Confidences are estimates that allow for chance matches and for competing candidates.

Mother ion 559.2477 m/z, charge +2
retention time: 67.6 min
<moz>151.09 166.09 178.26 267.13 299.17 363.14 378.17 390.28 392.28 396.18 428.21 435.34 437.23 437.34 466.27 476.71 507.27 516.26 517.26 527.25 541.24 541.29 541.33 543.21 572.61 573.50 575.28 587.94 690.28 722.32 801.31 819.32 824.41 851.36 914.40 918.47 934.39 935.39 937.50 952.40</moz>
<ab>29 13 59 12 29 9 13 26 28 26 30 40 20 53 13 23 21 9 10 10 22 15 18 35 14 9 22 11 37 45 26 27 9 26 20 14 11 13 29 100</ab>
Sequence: NAIEFM(+15.99)ETF, high, 99%
PTMs: oxidation on M6 | Monoisotopic mass: 1116.4798 Da | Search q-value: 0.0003 | Protein's organism: Homo sapiens | Measured neutral mass: 1116.481 Da
Interpreted peaks: y1 = 166.09, y2 = 267.13, b3 = 299.17, y3-18 = 378.17, y3 = 396.18, b4 = 428.21, parent-64^2 = 527.25, y4 = 543.21, b5 = 575.28, y5 = 690.28, b6 = 722.32, y6-18 = 801.31, y6 = 819.32, b7 = 851.36, y7-18 = 914.40, b8-18 = 934.39, b8-17 = 935.39, b8 = 952.40

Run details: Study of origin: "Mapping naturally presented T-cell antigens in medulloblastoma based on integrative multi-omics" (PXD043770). Sample source (organism): Homo sapiens. Sample details: material: brain tumor tissue; clinical group: medulloblastoma; extract: HLA class I immunoprecipitation (W6/32). The peptides went into the measurement without being digested by a protease. MS instrument: Orbitrap Fusion Lumos | fragmentation: CID.